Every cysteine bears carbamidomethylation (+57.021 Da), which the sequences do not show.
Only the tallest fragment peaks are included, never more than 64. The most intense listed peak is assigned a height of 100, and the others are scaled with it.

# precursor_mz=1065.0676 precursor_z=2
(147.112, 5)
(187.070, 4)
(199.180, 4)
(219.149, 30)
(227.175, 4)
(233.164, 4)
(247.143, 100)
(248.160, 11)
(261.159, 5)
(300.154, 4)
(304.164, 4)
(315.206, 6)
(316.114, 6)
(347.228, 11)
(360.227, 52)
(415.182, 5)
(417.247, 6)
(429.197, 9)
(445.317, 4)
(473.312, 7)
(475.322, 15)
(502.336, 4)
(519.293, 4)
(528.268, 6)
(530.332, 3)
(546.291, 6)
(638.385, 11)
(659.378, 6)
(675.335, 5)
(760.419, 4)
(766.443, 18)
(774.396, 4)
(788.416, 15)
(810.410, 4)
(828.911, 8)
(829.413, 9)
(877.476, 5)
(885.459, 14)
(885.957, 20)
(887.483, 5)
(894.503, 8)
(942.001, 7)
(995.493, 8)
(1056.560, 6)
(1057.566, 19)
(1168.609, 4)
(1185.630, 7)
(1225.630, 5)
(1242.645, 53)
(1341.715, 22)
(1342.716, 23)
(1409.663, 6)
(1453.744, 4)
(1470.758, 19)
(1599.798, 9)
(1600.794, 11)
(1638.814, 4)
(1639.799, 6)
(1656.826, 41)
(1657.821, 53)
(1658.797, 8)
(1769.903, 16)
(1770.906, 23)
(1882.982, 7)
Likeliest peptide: VFILGEEVGQYQGAYKVTK
Confidence: high, 99%
Modifications: none | Intensity explained: 91% | Cleavages seen: 16 of 18 | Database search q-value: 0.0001 | Measured neutral mass: 2128.121 Da | Stretches of unproven order: V1-F2, G13-A14
Annotation: 147.112 = y1 | 187.070 = int. GE | 199.180 = int. IL-CO | 219.149 = a2 | 227.175 = int. IL | 233.164 = int. FI-CO | 247.143 = b2 | 248.160 = y2 | 261.159 = int. FI | 300.154 = int. LGE | 316.114 = int. GEE | 347.228 = y3 | 360.227 = b3 | 415.182 = int. GEEV | 429.197 = int. LGEE | 445.317 = a4 | 473.312 = b4 | 475.322 = y4 | 502.336 = a5 | 530.332 = b5 | 638.385 = y5 | 659.378 = b6 | 760.419 = a7 | 766.443 = y7 | 788.416 = b7 | 828.911 = y15++ | 829.413 = y15++ isotope | 877.476 = y8-NH3 | 885.459 = y16++ | 885.957 = y16++ isotope | 887.483 = b8 | 894.503 = y8 | 942.001 = y17++ | 1056.560 = parent-NH3++ | 1057.566 = y9 | 1185.630 = y10 | 1242.645 = y11 | 1341.715 = y12 | 1342.716 = y12 isotope | 1470.758 = y13 | 1599.798 = y14 | 1600.794 = y14 isotope | 1638.814 = y15-H2O | 1639.799 = y15-NH3 | 1656.826 = y15 | 1657.821 = y15 isotope | 1769.903 = y16 | 1770.906 = y16 isotope | 1882.982 = y17

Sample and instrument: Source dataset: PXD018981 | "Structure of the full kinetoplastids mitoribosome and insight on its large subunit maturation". Species in the dataset: Leishmania tarentolae and Trypanosoma cruzi cruzi. Proteolysis: trypsin. Source instrument: Q Exactive.